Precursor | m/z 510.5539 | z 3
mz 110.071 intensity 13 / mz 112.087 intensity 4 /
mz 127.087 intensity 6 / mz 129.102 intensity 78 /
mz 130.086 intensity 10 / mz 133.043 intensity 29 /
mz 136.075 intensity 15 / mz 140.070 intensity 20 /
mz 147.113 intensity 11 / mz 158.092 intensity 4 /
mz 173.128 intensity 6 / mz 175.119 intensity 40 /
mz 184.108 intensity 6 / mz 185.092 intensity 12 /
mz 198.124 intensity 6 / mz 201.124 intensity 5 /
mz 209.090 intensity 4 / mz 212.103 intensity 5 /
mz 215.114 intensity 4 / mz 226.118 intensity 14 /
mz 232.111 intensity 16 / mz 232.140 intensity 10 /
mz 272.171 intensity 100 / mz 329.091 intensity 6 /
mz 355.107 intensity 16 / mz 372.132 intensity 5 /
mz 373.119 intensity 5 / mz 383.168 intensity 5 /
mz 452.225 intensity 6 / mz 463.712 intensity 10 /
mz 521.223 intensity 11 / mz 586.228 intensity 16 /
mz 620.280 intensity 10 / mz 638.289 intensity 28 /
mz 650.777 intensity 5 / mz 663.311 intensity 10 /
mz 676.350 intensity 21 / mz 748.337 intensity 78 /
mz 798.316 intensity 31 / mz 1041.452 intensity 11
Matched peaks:
* 175.12 = y(1) +R
* 232.14 = y(2) +G
* 452.23 = y(4) +GY
* 638.29 = y(6) +EG
* 798.32 = y(7) +C[Carbamidomethyl]
* 463.71 = y(8)++ +K
* 1041.45 = y(9) +D
* 521.22 = y(9)++
* 650.78 = y(11)++ +C[Carbamidomethyl]V
* 158.09 = y(1)-NH3
* 215.11 = y(2)-NH3
* 620.28 = y(6)-H2O
* 212.10 = b(2)-H2O
* 372.13 = b(3)-H2O
* 373.12 = b(3)-NH3
* 586.23 = b(5)-H2O
* 112.09 = imm(R-NH3)
* 133.04 = imm(C(cam))
* 136.08 = imm(Y)
Ranked matches: {"QTC[Carbamidomethyl]VDKC[Carbamidomethyl]EGGYGR": "99%"}
Modified residues: carbamidomethylation on C3 and carbamidomethylation on C7
Chemical formula: C60H96N20O23S2
Error: +0.0 ppm
Matched intensity: 36%
Bond coverage: 8 of 12
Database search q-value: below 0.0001
Precursor neutral mass: 1528.640 Da
Order not shown by the fragments: Q1-T2, C3-V4, E8-G9, G10-Y11

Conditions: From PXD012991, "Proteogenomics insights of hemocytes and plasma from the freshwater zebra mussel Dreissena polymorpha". The origin of the sample is Dreissena polymorpha. For digestion, trypsin was used. Which instrument? Q Exactive.